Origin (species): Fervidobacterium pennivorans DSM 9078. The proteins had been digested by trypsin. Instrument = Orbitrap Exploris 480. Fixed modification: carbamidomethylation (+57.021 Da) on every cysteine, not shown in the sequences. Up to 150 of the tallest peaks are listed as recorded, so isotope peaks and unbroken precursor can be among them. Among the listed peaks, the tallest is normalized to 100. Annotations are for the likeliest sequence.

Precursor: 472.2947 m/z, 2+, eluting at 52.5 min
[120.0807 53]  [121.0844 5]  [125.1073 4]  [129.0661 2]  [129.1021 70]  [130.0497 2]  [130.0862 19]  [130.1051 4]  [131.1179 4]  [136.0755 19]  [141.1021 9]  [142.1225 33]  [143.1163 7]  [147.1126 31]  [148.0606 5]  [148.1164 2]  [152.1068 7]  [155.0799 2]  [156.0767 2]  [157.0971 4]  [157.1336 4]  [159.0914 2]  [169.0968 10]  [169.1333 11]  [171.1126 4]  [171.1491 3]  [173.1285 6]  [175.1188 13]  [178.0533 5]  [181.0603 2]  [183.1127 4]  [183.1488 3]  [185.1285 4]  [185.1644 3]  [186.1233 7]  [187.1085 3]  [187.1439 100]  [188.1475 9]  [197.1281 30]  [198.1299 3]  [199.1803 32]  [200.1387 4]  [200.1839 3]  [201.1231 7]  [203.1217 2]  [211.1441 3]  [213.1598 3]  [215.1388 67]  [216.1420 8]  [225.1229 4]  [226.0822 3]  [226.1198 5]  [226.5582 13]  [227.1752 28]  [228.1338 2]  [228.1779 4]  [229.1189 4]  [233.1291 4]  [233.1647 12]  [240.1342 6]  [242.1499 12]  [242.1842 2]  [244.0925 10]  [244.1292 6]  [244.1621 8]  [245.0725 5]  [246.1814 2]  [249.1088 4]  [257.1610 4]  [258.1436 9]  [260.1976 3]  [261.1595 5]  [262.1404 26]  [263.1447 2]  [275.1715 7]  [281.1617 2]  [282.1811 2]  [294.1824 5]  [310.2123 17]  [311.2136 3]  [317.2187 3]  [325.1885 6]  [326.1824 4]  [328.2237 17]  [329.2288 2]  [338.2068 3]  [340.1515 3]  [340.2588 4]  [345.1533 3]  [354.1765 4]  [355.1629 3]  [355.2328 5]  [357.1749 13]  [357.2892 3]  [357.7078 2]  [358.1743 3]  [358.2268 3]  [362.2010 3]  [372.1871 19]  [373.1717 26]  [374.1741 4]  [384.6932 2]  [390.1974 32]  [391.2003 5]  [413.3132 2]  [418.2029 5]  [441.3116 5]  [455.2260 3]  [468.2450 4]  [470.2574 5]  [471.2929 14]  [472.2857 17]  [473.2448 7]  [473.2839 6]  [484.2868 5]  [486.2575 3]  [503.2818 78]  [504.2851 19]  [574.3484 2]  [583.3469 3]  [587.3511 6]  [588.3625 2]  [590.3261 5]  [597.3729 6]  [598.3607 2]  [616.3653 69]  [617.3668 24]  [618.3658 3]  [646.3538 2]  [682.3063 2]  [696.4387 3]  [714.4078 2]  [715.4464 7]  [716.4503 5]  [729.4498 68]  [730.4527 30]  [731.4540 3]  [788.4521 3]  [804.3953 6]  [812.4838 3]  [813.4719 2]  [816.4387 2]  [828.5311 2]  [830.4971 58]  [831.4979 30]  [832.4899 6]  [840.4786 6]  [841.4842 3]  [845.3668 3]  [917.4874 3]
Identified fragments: y1 +K = 147.1126; y2 +D = 262.1404; y3 +Q = 390.1974; y4 +L = 503.2818; y5 +I = 616.3653; y6 +I = 729.4498; y7 +T = 830.4971; b2 +IT = 215.1388; b3 +I = 328.2237; b4 +I = 441.3116; y1-H2O = 129.1021; y1-NH3 = 130.0862; y2-H2O = 244.1292; y3-H2O = 372.1871; y3-NH3 = 373.1717; y4-NH3 = 486.2575; y5-H2O = 598.3607; y7-H2O = 812.4838; y7-NH3 = 813.4719; b2-H2O = 197.1281; b3-H2O = 310.2123; a2 = 187.1439; a4 = 413.3132; II-CO internal = 199.1803; II internal = 227.1752; LQ internal = 242.1499; QD internal = 244.0925; IIL internal = 340.2588; ILQ internal = 355.2328; LQD internal = 357.1749; ILQD internal = 470.2574; y1-H2O M+1 = 130.1051; y1 M+1 = 148.1164; a2 M+1 = 188.1475; b2-H2O M+1 = 198.1299; II-CO internal M+1 = 200.1839; b2 M+1 = 216.1420; II internal M+1 = 228.1779; y2 M+1 = 263.1447; b3-H2O M+1 = 311.2136; b3 M+1 = 329.2288; y3-NH3 M+1 = 374.1741; y3 M+1 = 391.2003; y4 M+1 = 504.2851; y5 M+1 = 617.3668; y5 M+2 = 618.3658; y6 M+1 = 730.4527; y6 M+2 = 731.4540; y7 M+1 = 831.4979
Best candidate: ITIILQDK - very strong
Monoisotopic mass: 942.5750 Da | Precursor mass error: -0.1 ppm | Backbone bonds with an ion: 7 of 7 | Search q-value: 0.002 | Neutral mass: 942.575 Da | Order not fixed by the main ion series: none